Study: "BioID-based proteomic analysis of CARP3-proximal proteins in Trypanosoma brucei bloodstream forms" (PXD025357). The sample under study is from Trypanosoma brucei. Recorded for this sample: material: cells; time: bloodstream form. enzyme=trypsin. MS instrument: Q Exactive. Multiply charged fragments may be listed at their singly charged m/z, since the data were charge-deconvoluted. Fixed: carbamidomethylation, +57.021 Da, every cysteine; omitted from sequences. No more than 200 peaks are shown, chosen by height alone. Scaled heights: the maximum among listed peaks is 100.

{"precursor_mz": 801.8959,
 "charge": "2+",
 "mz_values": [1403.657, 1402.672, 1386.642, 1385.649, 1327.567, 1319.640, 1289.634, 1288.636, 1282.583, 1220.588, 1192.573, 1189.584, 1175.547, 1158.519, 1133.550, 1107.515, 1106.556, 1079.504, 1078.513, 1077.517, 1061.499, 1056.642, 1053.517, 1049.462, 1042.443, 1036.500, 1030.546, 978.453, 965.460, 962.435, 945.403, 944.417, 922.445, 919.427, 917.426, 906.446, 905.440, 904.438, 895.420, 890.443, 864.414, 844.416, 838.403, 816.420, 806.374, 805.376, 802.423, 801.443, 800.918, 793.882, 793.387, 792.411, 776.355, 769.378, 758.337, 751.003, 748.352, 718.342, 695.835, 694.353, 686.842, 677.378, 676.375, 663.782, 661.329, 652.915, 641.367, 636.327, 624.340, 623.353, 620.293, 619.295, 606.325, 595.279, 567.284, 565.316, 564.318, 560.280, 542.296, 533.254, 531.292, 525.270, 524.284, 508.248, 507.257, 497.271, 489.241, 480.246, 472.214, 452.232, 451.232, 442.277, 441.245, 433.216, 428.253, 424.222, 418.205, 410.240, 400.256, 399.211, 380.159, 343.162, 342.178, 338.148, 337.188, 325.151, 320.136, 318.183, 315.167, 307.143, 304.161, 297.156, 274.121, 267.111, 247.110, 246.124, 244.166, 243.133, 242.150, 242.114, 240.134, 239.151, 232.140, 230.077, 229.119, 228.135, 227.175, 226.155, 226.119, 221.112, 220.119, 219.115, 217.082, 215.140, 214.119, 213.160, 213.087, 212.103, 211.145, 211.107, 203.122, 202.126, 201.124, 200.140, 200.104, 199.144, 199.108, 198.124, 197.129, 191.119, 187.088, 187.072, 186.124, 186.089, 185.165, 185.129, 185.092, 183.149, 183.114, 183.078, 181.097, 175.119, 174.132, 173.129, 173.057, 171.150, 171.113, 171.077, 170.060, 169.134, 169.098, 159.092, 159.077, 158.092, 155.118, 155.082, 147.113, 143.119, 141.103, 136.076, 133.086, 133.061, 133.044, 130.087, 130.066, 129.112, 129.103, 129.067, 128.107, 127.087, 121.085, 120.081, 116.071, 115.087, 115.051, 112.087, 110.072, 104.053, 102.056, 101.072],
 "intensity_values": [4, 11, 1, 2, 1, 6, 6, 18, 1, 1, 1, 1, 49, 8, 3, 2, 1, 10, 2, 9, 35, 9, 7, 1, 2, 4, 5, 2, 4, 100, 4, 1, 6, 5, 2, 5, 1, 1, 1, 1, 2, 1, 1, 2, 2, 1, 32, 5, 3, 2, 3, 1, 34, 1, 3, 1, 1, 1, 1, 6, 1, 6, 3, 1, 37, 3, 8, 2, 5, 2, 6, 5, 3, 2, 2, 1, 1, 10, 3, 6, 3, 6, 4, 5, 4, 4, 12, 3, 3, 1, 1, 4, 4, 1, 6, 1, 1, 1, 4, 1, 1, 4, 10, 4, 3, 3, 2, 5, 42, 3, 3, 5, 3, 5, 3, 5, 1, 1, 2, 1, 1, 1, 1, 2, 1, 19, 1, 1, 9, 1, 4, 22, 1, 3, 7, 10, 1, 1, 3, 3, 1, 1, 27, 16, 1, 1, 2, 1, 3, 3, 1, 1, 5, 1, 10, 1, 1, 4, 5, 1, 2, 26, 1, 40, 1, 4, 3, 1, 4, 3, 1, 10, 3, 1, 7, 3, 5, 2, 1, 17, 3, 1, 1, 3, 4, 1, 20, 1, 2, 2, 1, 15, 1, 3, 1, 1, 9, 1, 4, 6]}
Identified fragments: 101.072 imm Q, 102.056 imm E, 112.087 imm R-NH3, 129.067 int AG, 158.092 y1-NH3, 159.092 imm W, 173.129 a2, 174.132 a2 isotope, 175.119 y1, 183.114 b2-H2O, 186.089 int GQ, 186.124 int VN-CO, 200.140 int NL-CO, 201.124 b2, 202.126 b2 isotope, 214.119 int VN, 217.082 int DT, 228.135 int NL, 297.156 b3-H2O, 304.161 y2, 315.167 b3, 342.178 int NLN, 400.256 a4, 410.240 b4-H2O, 428.253 b4, 441.245 int VNLN, 472.214 y4-NH3, 489.241 y4, 524.284 b5-H2O, 525.270 b5-NH3, 542.296 b5, 560.280 y5, 623.353 b6-H2O, 624.340 b6-NH3, 641.367 b6, 661.329 y6, 776.355 y7, 793.387 prec-NH3(2+), 793.882 prec-NH3(2+) isotope, 944.417 y8-H2O, 945.403 y8-NH3, 962.435 y8, 1061.499 y9, 1158.519 y10-NH3, 1175.547 y10, 1288.636 y11, 1289.634 y11 isotope, 1385.649 y12-NH3, 1386.642 y12-NH3 isotope, 1402.672 y12
Proposed peptide: TVNLNVWDTAGQER
Reliability: secure, 99%
Close rivals: none
Formula: C68H107N21O24
Precursor mass error: -1.6 ppm
Explained intensity: 55%
Cleavages seen: 11 of 13